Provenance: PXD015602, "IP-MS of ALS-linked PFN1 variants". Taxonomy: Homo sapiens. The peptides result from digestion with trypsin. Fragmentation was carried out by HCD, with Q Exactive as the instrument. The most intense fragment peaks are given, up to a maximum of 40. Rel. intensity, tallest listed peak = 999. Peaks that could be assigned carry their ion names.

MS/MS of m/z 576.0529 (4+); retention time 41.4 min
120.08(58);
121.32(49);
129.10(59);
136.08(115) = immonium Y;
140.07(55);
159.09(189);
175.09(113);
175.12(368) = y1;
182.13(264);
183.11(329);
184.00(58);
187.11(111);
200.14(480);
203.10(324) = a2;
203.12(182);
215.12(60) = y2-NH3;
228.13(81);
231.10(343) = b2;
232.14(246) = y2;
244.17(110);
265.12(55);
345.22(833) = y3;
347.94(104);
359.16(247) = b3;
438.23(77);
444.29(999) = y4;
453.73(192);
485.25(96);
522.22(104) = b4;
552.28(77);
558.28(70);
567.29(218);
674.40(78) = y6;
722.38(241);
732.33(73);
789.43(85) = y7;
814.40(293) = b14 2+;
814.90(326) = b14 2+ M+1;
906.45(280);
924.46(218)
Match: TEQYVELHKGEVVDVMVIGR (90%)
PTMs: none | Formula: C101H165N27O32S | Matched intensity: 54% | Cleavages seen: 9 of 19 | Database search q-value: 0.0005 | From protein: Gephyrin (GPHN, Q9NQX3) | Residues: 716-735 | Organism: Homo sapiens | Neutral mass: 2300.182 Da | Order not shown by the fragments: T1-E2, V5-V13, V15-M16